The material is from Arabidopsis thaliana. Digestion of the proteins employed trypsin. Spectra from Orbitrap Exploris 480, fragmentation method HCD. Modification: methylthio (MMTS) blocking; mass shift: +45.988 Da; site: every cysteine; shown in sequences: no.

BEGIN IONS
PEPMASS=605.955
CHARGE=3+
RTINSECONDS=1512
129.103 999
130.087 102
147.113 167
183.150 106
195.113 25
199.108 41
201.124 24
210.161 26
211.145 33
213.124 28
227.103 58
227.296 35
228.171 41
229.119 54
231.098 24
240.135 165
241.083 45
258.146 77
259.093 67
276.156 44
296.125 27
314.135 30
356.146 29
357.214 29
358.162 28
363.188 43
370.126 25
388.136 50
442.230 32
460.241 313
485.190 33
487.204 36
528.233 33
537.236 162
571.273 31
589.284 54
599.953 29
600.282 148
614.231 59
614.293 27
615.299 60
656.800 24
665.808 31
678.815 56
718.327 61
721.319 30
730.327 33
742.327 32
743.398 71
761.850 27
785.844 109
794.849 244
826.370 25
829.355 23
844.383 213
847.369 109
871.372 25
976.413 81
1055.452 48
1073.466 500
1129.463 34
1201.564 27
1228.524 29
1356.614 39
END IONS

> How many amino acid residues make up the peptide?
15 residues in total.

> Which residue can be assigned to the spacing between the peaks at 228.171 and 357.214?
Spacing 129.043 -> glutamate (E), residue mass 129.043.

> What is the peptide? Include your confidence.
KVEEEKPEEEEPSEK (0.99)

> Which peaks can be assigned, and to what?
{"129.10": "y1-H2O", "130.09": "y1-NH3", "147.11": "y1", "199.11": "int. PE-CO", "201.12": "int. VE-CO", "210.16": "b2-H2O", "211.15": "b2-NH3", "227.10": "int. PE", "228.17": "b2", "229.12": "int. VE", "231.10": "int. EE-CO", "241.08": "int. EE-H2O", "258.15": "y2-H2O", "259.09": "int. EE", "276.16": "y2", "296.13": "int. EPS-H2O", "314.14": "int. EPS", "356.15": "int. PEE", "357.21": "b3", "358.16": "int. VEE", "363.19": "y3", "370.13": "int. EEE-H2O", "388.14": "int. EEE", "442.23": "y4-H2O", "460.24": "y4", "485.19": "int. PEEE", "487.20": "int. VEEE", "528.23": "y9-H2O^2+", "537.24": "y9^2+", "571.27": "y5-H2O", "589.28": "y5", "599.95": "precursor-H2O^3+", "600.28": "precursor-NH3^3+", "614.23": "int. PEEEE", "614.29": "b10^2+", "615.30": "b5", "656.80": "y11-H2O^2+", "665.81": "y11^2+", "678.82": "b11^2+", "718.33": "y6", "721.32": "y12-H2O^2+", "730.33": "y12^2+", "743.40": "b6", "761.85": "b13-H2O^2+", "785.84": "y13-H2O^2+", "794.85": "y13^2+", "826.37": "b14-H2O^2+", "829.36": "y7-H2O", "844.38": "y14^2+", "847.37": "y7", "976.41": "y8", "1055.45": "y9-H2O", "1073.47": "y9", "1201.56": "y10", "1356.61": "b11"}

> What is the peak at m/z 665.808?
The peak at m/z 665.808 is the ion y11^2+, which here means the last 11 residues (EKPEEEEPSEK), charge 2+.